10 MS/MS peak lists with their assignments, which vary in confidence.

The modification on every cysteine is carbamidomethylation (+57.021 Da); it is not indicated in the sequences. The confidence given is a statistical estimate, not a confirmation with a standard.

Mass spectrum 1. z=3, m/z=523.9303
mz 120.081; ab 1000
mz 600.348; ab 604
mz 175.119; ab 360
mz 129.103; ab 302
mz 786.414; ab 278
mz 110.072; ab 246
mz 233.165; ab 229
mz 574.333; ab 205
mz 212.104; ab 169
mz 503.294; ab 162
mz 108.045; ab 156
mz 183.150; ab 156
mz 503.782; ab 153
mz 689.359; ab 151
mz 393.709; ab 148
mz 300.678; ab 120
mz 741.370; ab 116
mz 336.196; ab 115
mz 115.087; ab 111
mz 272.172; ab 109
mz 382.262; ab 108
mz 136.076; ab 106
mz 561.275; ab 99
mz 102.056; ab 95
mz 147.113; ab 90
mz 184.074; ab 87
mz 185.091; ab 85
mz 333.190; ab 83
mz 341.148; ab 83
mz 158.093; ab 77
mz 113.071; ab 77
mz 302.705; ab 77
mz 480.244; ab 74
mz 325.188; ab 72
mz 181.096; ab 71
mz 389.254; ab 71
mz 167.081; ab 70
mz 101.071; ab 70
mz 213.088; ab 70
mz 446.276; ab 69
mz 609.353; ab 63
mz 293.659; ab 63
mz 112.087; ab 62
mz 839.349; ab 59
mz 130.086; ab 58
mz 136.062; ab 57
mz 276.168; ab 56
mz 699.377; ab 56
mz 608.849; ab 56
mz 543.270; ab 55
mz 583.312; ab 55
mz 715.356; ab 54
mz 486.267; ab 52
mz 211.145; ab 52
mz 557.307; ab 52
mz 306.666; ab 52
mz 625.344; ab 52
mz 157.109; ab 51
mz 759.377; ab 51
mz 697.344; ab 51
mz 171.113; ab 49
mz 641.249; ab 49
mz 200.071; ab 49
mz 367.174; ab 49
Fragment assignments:
  175.119 y1
  276.168 y2
  389.254 y3
  503.294 y4
  600.348 y5
  300.678 y5(2+)
  157.109 y1-H2O
  158.093 y1-NH3
  486.267 y4-NH3
  561.275 b5-H3PO4
  641.249 b5-H2O
  759.377 b7-H3PO4
  839.349 b7-H2O
  325.188 internal LPN
  112.087 imm(R-NH3)
  120.081 imm(F)
Sequence: RFSTS[Phospho]PTLPNLTR - weak, 60%; RFS[Phospho]TSPTLPNLTR - very weak, 25%; RFST[Phospho]SPTLPNLTR - very weak, 15%
Source protein: Uncharacterized protein (NCU01908, Q7SH98)

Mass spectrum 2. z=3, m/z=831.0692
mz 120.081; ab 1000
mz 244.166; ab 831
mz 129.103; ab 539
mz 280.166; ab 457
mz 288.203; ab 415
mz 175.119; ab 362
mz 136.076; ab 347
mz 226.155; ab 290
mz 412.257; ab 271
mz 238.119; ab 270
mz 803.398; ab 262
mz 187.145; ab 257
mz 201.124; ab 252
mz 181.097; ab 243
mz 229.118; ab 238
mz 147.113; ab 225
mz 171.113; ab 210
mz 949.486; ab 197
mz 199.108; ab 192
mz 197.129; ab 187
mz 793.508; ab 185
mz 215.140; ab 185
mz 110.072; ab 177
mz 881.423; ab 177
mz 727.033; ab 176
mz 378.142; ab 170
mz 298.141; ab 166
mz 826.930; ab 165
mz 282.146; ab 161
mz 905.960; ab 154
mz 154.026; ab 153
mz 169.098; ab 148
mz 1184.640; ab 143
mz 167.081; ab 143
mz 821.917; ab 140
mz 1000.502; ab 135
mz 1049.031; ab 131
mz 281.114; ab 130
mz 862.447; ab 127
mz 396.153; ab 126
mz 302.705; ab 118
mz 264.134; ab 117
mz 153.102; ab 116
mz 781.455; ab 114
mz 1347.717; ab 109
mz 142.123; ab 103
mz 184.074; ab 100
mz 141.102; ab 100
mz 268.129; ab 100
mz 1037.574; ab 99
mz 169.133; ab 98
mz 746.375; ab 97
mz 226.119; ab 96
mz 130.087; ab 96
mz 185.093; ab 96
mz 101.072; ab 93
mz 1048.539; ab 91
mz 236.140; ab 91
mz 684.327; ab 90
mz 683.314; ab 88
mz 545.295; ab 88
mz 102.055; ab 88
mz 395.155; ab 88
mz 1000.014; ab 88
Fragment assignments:
  147.113 y1
  244.166 y2
  412.257 y4
  793.508 y7
  1037.574 y9
  1184.640 y10
  1347.717 y11
  826.930 y14(2+)
  862.447 y15(2+)
  905.960 y16(2+)
  949.486 y17(2+)
  1000.014 y18(2+)
  1048.539 y19(2+)
  215.140 b2
  396.153 b3
  129.103 y1-H2O
  130.087 y1-NH3
  226.155 y2-H2O
  197.129 b2-H2O
  378.142 b3-H2O
  187.145 a2
  141.102 internal PA-CO
  169.098 internal PA
  171.113 internal PT-CO
  181.097 internal PT-H2O
  199.108 internal PT
  102.055 imm(E)
  120.081 imm(F)
  136.076 imm(Y)
Sequence: ITT[Phospho]PTSSAGTFYFEDRPKPAPK - strong, 90%; IT[Phospho]TPTSSAGTFYFEDRPKPAPK - very weak, 5%
Molecular formula: C110H168N27O37P; Precursor mass error: +1.0 ppm; Source protein: Uncharacterized protein (NCU04661, Q7S3B3); Stretches of unproven order: I1-T2, G9-F11, E14-D15, R16-K18, P19-A20

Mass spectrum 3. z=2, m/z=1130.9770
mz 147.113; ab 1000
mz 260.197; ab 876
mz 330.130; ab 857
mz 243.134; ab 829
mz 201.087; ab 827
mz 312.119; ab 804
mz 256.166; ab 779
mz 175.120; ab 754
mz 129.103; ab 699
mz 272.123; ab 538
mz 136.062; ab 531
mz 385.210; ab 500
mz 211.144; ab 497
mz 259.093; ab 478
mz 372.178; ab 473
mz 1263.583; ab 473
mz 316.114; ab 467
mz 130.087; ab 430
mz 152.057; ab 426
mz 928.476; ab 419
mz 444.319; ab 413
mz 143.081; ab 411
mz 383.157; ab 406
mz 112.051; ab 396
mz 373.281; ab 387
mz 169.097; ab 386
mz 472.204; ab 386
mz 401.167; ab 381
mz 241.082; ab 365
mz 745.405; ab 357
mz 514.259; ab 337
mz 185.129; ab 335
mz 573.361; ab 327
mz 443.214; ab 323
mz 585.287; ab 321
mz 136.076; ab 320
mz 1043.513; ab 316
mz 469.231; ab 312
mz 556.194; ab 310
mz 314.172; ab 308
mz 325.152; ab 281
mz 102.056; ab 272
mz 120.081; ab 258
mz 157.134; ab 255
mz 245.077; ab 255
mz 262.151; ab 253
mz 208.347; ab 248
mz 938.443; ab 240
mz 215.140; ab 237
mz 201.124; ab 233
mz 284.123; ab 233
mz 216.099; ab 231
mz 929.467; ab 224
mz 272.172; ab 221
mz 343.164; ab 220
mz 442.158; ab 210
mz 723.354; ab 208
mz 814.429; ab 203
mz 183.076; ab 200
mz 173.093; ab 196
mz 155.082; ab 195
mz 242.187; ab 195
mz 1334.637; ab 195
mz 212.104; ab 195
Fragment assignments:
  147.113 y1
  260.197 y2
  373.281 y3
  444.319 y4
  573.361 y5
  745.405 y7
  143.081 b2
  256.166 b3
  385.210 b4
  585.287 b6
  129.103 y1-H2O
  130.087 y1-NH3
  242.187 y2-H2O
  814.429 y8-H3PO4
  928.476 y9-H3PO4
  1263.583 y12-H3PO4
  312.119 internal EEA-H2O
  314.172 internal AIE
  316.114 internal AED
  330.130 internal EEA
  372.178 internal IEE
  443.214 internal AIEE
  102.056 imm(E)
  136.076 imm(Y)
Sequence: AAIEEAEDAGYDNS[Phospho]GDEAIIK - very strong, 99%
Molecular formula: C91H142N23O42P; Precursor mass error: -1.1 ppm; Source protein: SWR1-complex protein 5 (crc-2, Q7RYI3); Stretches of unproven order: E5-A6, E7-S14, G15-D16

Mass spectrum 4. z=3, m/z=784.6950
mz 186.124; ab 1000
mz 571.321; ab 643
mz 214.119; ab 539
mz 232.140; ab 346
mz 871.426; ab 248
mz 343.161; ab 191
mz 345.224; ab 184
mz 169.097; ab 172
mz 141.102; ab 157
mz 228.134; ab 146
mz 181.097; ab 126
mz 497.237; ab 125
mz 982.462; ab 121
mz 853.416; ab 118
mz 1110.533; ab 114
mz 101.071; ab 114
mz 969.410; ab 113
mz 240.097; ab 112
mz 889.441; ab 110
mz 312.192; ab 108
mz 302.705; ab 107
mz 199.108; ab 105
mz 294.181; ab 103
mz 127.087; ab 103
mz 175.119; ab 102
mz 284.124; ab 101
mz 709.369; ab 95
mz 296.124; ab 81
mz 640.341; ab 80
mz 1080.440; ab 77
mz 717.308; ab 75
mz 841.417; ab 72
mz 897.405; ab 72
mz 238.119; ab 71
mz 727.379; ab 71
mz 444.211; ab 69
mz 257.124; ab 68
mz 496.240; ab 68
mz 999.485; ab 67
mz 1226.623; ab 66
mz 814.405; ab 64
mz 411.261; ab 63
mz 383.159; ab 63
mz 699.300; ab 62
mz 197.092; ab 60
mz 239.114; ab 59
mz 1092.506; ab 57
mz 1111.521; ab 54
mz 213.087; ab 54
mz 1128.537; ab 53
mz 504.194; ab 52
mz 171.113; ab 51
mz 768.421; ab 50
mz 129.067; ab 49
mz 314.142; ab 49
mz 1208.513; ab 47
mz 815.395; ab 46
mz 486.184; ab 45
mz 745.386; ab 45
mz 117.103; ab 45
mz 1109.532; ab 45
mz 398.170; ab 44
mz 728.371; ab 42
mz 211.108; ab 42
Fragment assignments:
  175.119 y1
  232.140 y2
  345.224 y3
  571.321 y5
  969.410 y9
  214.119 b2
  343.161 b3
  444.211 b4
  717.308 b7
  640.341 y6-H3PO4
  727.379 y7-H3PO4
  814.405 y8-H3PO4
  871.426 y9-H3PO4
  999.485 y10-H3PO4
  1080.440 y10-NH3
  1208.513 y11-NH3
  1226.623 y12-H3PO4
  197.092 b2-NH3
  497.237 b5-H2O
  699.300 b7-H2O
  897.405 b9-H2O
  1109.532 b11-H2O
  1110.533 b11-NH3
  186.124 a2
  171.113 internal LG
  181.097 internal PT-H2O
  199.108 internal PT
  213.087 internal DP
  228.134 internal VQ
  257.124 internal QQ
  294.181 internal PTI-H2O
  312.192 internal PTI
  411.261 internal PTIV
  101.071 imm(Q)
Sequence: NVETASDPTIVQQGSSS[Phospho]PELGR - moderate, 75%; NVETASDPTIVQQGS[Phospho]SSPELGR - very weak, 15%
Source protein: Uncharacterized protein (NCU01283, V5IMD1)

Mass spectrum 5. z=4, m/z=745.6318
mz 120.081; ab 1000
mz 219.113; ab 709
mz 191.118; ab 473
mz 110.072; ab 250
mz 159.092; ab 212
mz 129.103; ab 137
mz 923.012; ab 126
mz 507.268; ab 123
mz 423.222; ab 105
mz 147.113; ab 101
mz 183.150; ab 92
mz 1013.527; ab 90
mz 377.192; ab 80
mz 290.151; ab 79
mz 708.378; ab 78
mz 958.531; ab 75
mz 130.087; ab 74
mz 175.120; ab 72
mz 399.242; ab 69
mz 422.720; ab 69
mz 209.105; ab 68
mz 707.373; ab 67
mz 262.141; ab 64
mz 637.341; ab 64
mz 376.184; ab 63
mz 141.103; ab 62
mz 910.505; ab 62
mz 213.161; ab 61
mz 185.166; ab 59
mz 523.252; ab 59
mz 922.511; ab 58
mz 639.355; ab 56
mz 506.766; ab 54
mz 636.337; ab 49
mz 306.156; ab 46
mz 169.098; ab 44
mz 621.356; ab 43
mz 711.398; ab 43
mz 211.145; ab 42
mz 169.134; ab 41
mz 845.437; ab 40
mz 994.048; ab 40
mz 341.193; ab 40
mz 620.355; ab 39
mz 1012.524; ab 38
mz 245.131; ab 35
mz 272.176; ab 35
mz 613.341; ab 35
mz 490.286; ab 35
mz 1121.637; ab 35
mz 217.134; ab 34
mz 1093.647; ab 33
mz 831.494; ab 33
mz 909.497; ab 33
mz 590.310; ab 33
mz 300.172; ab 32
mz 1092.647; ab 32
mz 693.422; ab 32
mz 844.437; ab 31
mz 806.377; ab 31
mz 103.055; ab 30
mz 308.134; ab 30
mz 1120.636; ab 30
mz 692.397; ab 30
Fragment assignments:
  175.120 y1
  306.156 y2
  377.192 y3
  590.310 y6
  806.377 y8
  693.422 b7-H3PO4
  120.081 imm(F)
Sequence: KAS[Phospho]LPTIPIKAEGGEALVGNFTDAAAAMR - very weak, 35%; KASLPT[Phospho]IPIKAEGGEALVGNFTDAAAAMR - very weak, 20%

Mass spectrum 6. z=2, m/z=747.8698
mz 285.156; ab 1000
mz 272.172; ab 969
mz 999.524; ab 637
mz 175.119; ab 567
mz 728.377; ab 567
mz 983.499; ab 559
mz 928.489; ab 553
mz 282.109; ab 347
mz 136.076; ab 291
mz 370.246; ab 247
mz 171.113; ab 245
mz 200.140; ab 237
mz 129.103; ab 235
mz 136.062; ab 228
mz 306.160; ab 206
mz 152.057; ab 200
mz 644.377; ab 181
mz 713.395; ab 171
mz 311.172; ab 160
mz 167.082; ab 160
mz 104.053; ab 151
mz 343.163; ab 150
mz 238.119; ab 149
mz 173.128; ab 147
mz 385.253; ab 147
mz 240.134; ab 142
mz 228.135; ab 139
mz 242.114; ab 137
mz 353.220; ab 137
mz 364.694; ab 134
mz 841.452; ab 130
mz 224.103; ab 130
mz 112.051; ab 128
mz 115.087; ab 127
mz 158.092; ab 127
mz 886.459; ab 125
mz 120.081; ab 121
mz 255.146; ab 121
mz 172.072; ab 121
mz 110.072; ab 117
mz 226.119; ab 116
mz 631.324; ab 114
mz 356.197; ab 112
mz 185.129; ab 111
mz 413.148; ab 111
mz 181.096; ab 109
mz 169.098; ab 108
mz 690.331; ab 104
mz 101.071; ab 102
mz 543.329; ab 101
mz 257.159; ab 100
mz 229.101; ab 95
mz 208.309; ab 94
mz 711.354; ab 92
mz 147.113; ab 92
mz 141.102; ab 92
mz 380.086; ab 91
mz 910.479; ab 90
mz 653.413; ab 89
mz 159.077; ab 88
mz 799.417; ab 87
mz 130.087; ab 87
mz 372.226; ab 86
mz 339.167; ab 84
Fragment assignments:
  175.119 y1
  272.172 y2
  385.253 y3
  543.329 y5
  644.377 y6
  171.113 b2
  285.156 b3
  158.092 y1-NH3
  255.146 y2-NH3
  713.395 y7-H3PO4
  841.452 y8-H3PO4
  928.489 y9-H3PO4
  999.524 y10-H3PO4
  257.159 a3
  101.071 imm(Q)
Sequence: LGNIASQS[Phospho]TSAIPR - strong, 90%; LGNIAS[Phospho]QSTSAIPR - very weak, 5%
Molecular formula: C59H104N19O24P; Precursor mass error: +0.8 ppm; Source protein: Uncharacterized protein (NCU04718, Q7S642); Stretches of unproven order: L1-G2, I4-S8, S10-A11

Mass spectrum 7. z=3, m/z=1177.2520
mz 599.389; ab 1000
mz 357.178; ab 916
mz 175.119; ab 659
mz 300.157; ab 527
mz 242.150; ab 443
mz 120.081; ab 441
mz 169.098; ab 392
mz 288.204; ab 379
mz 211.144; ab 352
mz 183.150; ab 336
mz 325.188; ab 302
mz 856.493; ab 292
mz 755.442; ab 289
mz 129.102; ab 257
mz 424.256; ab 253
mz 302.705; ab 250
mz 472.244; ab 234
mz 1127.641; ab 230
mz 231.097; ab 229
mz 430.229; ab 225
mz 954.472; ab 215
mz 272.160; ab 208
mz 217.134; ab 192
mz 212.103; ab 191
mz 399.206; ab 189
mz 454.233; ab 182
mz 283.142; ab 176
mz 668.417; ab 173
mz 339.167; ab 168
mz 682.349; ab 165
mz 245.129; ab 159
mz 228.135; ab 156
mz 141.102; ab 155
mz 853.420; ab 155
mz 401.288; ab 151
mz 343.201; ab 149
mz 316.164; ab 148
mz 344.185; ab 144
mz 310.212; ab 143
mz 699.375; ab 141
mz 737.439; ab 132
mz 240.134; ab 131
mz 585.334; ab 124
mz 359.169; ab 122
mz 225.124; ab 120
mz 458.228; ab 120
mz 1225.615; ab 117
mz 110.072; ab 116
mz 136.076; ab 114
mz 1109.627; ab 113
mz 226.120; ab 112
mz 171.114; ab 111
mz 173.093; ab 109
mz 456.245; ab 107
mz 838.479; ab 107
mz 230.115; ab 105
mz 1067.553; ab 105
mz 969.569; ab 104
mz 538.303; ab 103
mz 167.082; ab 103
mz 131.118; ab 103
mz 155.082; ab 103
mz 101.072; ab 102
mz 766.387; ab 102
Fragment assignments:
  175.119 y1
  288.204 y2
  401.288 y3
  599.389 y5
  766.387 y6
  853.420 y7
  954.472 y8
  1067.553 y9
  1225.615 y11
  242.150 b2
  343.201 b3
  472.244 b4
  585.334 b5
  699.375 b6
  668.417 y6-H3PO4
  755.442 y7-H3PO4
  856.493 y8-H3PO4
  969.569 y9-H3PO4
  1127.641 y11-H3PO4
  225.124 b2-NH3
  325.188 b3-H2O
  454.233 b4-H2O
  682.349 b6-NH3
  155.082 internal AT-H2O
  173.093 internal AT
  183.150 internal PI-CO
  211.144 internal PI
  212.103 internal NP
  217.134 internal PF-CO
  228.135 internal IN
  230.115 internal QT
  231.097 internal TE
  245.129 internal PF
  272.160 internal GTL
  310.212 internal PIV
  316.164 internal PFA
  339.167 internal EIN-H2O
  344.185 internal TEI
  357.178 internal EIN
  424.256 internal NPIV
  458.228 internal TEIN
  101.072 imm(Q)
  120.081 imm(F)
Sequence: LQTEINPIVNPFATATGDSSTFGTLTSS[Phospho]PTLIR - strong, 90%
Molecular formula: C152H246N39O55P; Precursor mass error: -1.3 ppm; Source protein: Protein kinase (stk-26, Q1K7L4); Stretches of unproven order: L1-Q2, P7-F22, G23-T24, P29-T30

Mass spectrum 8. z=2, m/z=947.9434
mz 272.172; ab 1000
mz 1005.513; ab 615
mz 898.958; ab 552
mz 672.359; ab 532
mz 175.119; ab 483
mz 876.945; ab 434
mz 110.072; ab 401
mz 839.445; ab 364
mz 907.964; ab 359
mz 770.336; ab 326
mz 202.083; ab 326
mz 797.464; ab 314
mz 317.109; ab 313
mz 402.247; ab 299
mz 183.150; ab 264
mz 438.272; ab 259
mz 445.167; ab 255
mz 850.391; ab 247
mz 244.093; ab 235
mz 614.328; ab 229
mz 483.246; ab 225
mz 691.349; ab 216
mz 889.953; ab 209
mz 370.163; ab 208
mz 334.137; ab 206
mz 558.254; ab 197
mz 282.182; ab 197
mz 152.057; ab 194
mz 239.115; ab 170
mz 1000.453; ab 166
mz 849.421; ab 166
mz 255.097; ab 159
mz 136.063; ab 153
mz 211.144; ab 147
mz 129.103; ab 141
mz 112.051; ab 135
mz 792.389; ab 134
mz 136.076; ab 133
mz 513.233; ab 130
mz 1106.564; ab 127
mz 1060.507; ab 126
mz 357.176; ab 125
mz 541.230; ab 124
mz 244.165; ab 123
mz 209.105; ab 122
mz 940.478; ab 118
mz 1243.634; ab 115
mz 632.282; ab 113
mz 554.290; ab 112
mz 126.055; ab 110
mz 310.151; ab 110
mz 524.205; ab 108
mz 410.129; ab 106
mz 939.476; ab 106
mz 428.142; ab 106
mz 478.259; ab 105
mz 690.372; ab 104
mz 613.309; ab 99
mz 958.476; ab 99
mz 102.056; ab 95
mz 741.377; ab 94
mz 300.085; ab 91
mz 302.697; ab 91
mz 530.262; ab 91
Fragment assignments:
  175.119 y1
  402.247 y3
  614.328 y5
  839.445 y7
  370.163 b3
  483.246 b4
  554.290 b5
  691.349 b6
  792.389 b7
  1005.513 y9-H3PO4
  1106.564 y10-H3PO4
  1243.634 y11-H3PO4
  255.097 b2-H2O
  958.476 b9-H3PO4
  632.282 b11-H2O(2+)
  898.958 p-H3PO4(2+)
  282.182 internal PIA
  310.151 internal AHT
  102.056 imm(E)
  110.072 imm(H)
Sequence: [Acetyl]-TEPIAHTPS[Phospho]PQPDLNR - strong, 90%
Molecular formula: C78H124N23O30P; Precursor mass error: +5.3 ppm; Source protein: RGS domain-containing protein (NCU08343, Q7SGS0); Stretches of unproven order: T1-P3, P8-S9, P10-Q11, P12-D13, L14-N15

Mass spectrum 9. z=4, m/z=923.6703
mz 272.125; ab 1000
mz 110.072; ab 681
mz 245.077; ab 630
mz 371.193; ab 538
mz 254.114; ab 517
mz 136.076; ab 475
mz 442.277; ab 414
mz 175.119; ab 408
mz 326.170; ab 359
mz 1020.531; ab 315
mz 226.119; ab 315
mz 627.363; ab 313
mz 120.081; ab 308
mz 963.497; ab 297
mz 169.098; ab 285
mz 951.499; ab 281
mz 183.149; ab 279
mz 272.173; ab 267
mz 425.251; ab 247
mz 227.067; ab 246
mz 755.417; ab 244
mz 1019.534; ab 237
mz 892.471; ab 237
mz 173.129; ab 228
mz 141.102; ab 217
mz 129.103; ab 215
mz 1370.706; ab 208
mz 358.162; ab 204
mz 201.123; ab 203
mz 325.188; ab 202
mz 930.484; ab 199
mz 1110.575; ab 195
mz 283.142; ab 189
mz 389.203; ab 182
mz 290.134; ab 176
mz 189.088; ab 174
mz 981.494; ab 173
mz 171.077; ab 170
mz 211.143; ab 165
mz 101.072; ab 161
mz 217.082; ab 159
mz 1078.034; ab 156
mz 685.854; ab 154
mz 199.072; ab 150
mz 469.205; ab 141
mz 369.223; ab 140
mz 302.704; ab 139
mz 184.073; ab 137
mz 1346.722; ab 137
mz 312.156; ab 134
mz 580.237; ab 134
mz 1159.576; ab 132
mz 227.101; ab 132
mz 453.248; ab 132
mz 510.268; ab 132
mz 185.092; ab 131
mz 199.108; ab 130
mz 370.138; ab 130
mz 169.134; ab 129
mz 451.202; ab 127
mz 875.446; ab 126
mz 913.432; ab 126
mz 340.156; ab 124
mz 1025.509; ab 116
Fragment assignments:
  175.119 y1
  442.277 y4
  627.363 y6
  755.417 y7
  892.471 y8
  963.497 y9
  1110.575 y10
  1370.706 y12
  685.854 y12(2+)
  981.494 y18(2+)
  189.088 b2
  290.134 b3
  389.203 b4
  425.251 y4-NH3
  875.446 y8-NH3
  171.077 b2-H2O
  272.125 b3-H2O
  371.193 b4-H2O
  173.129 internal TV-CO
  183.149 internal PL-CO
  199.072 internal SE-H2O
  199.108 internal PT
  201.123 internal TV
  211.143 internal PL
  217.082 internal SE
  226.119 internal QP
  227.067 internal DE-H2O
  245.077 internal DE
  283.142 internal ANP
  325.188 internal NPL
  326.170 internal PLD
  358.162 internal LDE
  451.202 internal HQGQ
  101.072 imm(Q)
  110.072 imm(H)
  120.081 imm(F)
  136.076 imm(Y)
Sequence: STTVVSEGNPLDESM[Oxidation]S[Phospho]PTAHANPYFAHQGQPGLR - weak, 55%; STTVVS[Phospho]EGNPLDESM[Oxidation]SPTAHANPYFAHQGQPGLR - very weak, 15%; STTVVSEGNPLDES[Phospho]M[Oxidation]SPTAHANPYFAHQGQPGLR - very weak, 15%
Source protein: Serine/threonine-protein kinase nrc-2 (nrc-2, O42626)

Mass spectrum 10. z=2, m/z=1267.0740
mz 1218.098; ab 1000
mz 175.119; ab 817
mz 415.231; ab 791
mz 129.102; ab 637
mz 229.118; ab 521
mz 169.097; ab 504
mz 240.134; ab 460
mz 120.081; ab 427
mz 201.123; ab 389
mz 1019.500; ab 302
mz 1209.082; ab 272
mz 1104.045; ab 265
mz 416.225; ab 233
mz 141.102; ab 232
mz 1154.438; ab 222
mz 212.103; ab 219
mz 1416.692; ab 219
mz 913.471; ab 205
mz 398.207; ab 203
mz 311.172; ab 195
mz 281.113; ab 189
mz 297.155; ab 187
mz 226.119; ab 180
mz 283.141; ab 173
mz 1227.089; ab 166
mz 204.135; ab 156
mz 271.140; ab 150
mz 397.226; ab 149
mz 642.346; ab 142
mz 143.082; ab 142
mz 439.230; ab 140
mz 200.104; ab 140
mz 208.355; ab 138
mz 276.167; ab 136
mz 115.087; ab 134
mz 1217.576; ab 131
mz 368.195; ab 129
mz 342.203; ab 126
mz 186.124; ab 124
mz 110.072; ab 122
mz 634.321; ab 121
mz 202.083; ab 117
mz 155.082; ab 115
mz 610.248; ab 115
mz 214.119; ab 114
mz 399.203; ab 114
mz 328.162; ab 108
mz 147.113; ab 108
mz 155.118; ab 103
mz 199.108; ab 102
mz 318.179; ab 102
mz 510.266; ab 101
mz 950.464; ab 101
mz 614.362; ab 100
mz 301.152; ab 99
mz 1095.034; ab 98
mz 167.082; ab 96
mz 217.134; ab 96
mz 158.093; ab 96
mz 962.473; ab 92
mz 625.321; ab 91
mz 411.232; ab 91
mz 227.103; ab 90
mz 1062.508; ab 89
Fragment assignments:
  175.119 y1
  634.321 y6
  1062.508 y10
  1416.692 y14
  962.473 y18(2+)
  229.118 b2
  610.248 b5
  950.464 b8
  158.093 y1-NH3
  913.471 y18-H3PO4(2+)
  1104.045 y21-H3PO4(2+)
  1019.500 b9-H3PO4
  201.123 a2
  1218.098 p-H3PO4(2+)
  110.072 imm(H)
Sequence: IDEHDIARS[Phospho]PGTVGLEETGSVDR - strong, 90%
Molecular formula: C101H166N31O43P; Precursor mass error: -6.3 ppm; Source protein: Trehalose-phosphatase (NCU05041, Q7RX47); Stretches of unproven order: I1-D2, E3-D5, I6-R8, P10-V13, G14-E17, T18-D22

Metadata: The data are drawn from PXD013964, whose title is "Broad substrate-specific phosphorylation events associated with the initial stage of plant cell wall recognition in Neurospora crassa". Organism(s): Neurospora crassa. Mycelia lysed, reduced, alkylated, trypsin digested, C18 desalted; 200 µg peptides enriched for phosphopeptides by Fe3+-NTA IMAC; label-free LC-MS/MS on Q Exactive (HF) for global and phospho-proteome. Cleaved with trypsin.